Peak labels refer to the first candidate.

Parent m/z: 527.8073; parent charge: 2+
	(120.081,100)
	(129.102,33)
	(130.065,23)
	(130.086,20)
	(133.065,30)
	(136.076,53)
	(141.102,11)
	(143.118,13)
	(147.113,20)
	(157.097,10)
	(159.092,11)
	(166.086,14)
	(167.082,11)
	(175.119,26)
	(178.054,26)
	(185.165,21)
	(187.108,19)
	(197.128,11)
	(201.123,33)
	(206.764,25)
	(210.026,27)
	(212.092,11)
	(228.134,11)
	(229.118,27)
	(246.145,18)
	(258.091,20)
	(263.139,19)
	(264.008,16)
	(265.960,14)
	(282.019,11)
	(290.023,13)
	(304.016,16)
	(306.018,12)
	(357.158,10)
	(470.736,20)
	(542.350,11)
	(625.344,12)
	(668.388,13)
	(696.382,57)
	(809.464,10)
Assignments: 246.145 (y2 +NL), 625.344 (b6), 696.382 (b7 +A), 809.464 (b8 +I), 228.134 (y2-H2O), 229.118 (y2-NH3), 668.388 (a7), 120.081 (imm. F)
What it could be:
- FGHLGLAINL, favoured, 70%

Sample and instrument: Taxon: Homo sapiens. The sample: material: oocyte (single cell); time: germinal vesicle stage; treatment: none (immature). Enzyme: trypsin. Acquisition details: instrument Q Exactive HF, fragmentation HCD.